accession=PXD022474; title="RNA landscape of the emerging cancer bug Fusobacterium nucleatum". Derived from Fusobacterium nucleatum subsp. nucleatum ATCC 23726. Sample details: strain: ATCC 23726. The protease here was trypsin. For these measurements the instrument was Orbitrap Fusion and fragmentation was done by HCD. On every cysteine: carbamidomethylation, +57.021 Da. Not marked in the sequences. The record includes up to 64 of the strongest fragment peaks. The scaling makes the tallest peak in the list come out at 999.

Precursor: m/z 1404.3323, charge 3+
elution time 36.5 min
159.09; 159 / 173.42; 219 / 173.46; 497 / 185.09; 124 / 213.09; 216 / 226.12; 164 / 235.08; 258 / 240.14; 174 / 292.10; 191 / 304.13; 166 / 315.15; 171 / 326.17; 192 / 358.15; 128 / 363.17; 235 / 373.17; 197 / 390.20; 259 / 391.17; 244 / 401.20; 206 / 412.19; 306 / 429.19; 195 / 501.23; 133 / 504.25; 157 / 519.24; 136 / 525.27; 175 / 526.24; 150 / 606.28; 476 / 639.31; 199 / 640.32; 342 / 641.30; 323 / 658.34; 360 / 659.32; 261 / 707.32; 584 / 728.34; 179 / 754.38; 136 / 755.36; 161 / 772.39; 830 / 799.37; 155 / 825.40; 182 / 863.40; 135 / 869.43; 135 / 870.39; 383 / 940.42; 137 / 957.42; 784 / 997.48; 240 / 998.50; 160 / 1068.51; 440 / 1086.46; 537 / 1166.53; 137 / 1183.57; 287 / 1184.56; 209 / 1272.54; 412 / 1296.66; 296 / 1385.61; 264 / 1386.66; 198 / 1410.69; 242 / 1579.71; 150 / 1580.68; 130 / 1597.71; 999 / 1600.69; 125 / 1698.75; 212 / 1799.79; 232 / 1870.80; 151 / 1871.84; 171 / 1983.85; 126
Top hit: ISAEKENPQADINWGAISM(+15.99)GVLATTPDLWESYTSENEK - 0.98
PTMs: oxidation on M19
Elemental formula: C183H280N46O66S
Explained intensity: 76%
Backbone bonds with an ion: 22 of 37
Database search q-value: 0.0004
Order not fixed by the main ion series: I1-E4, K5-E6, W14-L22, P26-D27, N36-K38
Labelled peaks:
- y3 +NEK, 390.20
- y4 +E, 519.24
- y5 +S, 606.28
- y6 +T, 707.32
- y7 +Y, 870.39
- y8 +S, 957.42
- y9 +E, 1086.46
- y10 +W, 1272.54
- y11 +L, 1385.61
- y13 +PD, 1597.71
- y14 +T, 1698.75
- y15 +T, 1799.79
- y16 +A, 1870.80
- b4, 401.20
- b6 +KE, 658.34
- b7 +N, 772.39
- b8 +P, 869.43
- b9 +Q, 997.48
- b10 +A, 1068.51
- b11 +D, 1183.57
- b12 +I, 1296.66
- b13 +N, 1410.69
- y3-NH3, 373.17
- y4-H2O, 501.23
- y13-NH3, 1580.68
- b6-H2O, 640.32
- b7-H2O, 754.38
- b7-NH3, 755.36
- b11-NH3, 1166.53
- b14-NH3, 1579.71
- int(PD-CO), 185.09
- int(PD), 213.09
- int(PQ), 226.12
- int(SM(+15.99)), 235.08
- int(SM(+15.99)G), 292.10
- int(M(+15.99)GV), 304.13
- int(WGA), 315.15
- int(PDL), 326.17
- int(NWG), 358.15
- int(PQAD), 412.19
- int(NWGA), 429.19
- int(PQADI), 525.27
- int(PQADIN), 639.31
- Imm-W, 159.09